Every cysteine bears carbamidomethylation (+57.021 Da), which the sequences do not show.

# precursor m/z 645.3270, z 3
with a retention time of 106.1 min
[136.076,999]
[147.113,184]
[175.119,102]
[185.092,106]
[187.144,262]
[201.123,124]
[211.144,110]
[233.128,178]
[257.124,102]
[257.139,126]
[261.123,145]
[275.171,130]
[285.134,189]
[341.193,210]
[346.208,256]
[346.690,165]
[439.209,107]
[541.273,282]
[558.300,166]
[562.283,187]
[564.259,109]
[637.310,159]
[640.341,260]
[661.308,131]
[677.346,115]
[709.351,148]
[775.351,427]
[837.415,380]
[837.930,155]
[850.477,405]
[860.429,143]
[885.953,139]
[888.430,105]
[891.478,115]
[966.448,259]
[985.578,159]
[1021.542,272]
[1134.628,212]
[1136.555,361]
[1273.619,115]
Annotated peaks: 136.076 (imm(Y)), 147.113 (y1+), 185.092 (int(PS)), 201.123 (y2-NH3+), 233.128 (a2+), 261.123 (b2+), 275.171 (y3+), 346.208 (y4+), 562.283 (y6+), 637.310 (y13++), 709.351 (y7+), 837.415 (y9+), 885.953 (y18++), 966.448 (y10+), 1136.555 (y12+), 1273.619 (y13+)
Putative peptide: YPSLSLHGIEGAFSEAGAK, near certain, 99%
Formula: C87H132N22O28
Theoretical neutral mass: 1932.9581 Da
Explained intensity: 47%
Bond coverage: 11 of 18
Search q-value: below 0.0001
Source protein: Cytosolic non-specific dipeptidase (cndp2, A0A8C4GQR2)
Protein's organism: Dicentrarchus labrax
Precursor neutral mass: 1932.959 Da
Order taken from the database: S3-L6, G8-I9, G11-A12, S14-E15, G17-A18

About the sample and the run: Origin (species): Dicentrarchus labrax. Conditions of this sample: material: liver; time: 85 days of feeding. Proteins were digested with trypsin. Recorded on Q Exactive.